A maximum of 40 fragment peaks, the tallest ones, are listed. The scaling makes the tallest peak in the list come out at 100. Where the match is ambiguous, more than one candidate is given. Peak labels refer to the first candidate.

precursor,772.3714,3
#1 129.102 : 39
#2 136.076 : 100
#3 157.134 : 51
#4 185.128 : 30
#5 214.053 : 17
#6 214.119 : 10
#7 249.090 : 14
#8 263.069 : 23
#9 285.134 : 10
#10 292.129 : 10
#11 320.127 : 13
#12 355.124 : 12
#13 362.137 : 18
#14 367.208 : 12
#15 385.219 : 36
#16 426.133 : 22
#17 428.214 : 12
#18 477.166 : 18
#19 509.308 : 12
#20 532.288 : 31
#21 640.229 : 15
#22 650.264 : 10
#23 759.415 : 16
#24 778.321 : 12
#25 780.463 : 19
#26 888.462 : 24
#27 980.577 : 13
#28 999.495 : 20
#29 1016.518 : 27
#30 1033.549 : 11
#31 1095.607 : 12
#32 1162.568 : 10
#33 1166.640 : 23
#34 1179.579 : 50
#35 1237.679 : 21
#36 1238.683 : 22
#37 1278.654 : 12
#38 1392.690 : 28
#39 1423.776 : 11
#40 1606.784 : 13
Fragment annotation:
- 136.076: immonium Y
- 157.134: a2+
- 1179.579: y9+
- 129.102: y1-H2O+
- 385.219: y3+
- 532.288: y4+
- 185.128: b2+
- 1392.690: y11+
- 1016.518: y8+
- 888.462: y7+
- 263.069: int DM[Oxidation]
- 426.133: int YDM[Oxidation]
- 999.495: y8-NH3+
- 477.166: int DM[Oxidation]VD
- 362.137: int DM[Oxidation]V
- 759.415: y6+
- 1606.784: y13+
- 367.208: y3-H2O+
- 1278.654: y10+
- 428.214: int VDVN
- 285.134: int FH
- 214.119: int VN
- 292.129: int YQ
Candidates, best first: {"ALYDM[Oxidation]VDVNVYQENIFHTK": 0.99}
Modified residues: oxidation on M5
Monoisotopic mass: 2314.0940 Da
Cleavages seen: 10 of 18
Protein match: S-adenosylmethionine decarboxylase proenzyme (speD, P0A7F7)
Residues: 198-216
Organism: Escherichia coli
Measured neutral mass: 2314.092 Da
Stretches of unproven order: A1-L2, Y3-V6, D7-V8, N14-I15, H17-K19
Apparently also in the isolation window: TM[Oxidation]AC[Carbamidomethyl]GIAGLSVAADSLSAIKYAK, 3+, precursor 772.06. Ions: b2+ 249.090, b3+ 320.127, y4+ 509.308, b6+ 650.264, b8+ 778.321, y7+ 780.463, y9+ 980.577, y10+ 1095.607, y11+ 1166.640, y12+ 1237.679, y14+ 1423.776

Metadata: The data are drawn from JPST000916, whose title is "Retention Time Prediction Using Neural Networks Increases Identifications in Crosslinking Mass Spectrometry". In terms of species, the sample is from Escherichia coli. Conditions of this sample: material: Fanconi anaemia monoubiquitin ligase complex; extract: SCX fractionation; fraction: SCX 25 to 28. The proteins had been digested by trypsin. Note that the instrument was Q Exactive.